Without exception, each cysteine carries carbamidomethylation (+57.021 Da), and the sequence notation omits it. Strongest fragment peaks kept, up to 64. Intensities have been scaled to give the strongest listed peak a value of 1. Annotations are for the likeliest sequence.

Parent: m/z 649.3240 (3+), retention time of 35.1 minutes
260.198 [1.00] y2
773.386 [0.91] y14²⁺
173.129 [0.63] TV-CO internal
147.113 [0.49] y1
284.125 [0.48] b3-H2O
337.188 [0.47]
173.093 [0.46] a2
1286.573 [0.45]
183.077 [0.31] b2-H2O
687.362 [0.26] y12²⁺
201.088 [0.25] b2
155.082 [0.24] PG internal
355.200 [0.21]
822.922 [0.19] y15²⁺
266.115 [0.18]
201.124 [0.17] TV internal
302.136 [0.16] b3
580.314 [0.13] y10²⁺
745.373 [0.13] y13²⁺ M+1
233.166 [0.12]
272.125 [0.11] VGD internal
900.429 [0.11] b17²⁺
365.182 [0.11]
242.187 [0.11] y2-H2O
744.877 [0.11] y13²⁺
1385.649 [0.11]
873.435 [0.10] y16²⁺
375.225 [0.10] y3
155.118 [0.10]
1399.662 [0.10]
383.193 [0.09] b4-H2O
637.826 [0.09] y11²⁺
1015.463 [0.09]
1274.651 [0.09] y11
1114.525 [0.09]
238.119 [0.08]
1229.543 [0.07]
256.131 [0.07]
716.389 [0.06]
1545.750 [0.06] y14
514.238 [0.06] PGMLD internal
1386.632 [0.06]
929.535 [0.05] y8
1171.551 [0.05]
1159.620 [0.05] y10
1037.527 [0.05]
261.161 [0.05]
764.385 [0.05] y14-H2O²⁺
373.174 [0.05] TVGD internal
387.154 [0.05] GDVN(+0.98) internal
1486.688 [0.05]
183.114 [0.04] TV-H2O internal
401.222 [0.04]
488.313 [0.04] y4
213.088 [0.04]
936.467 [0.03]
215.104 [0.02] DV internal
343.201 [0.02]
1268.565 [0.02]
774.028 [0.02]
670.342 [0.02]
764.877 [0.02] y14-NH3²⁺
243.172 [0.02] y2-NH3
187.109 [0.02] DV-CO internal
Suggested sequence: Q(+0.98)ATVGDVN(+0.98)TERPGMLDLK 99%
Explained intensity: 72%
Cleavages seen: 12 of 17
Measured neutral mass: 1944.950 Da

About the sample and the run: The protease here was trypsin. Data were collected on Q Exactive HF.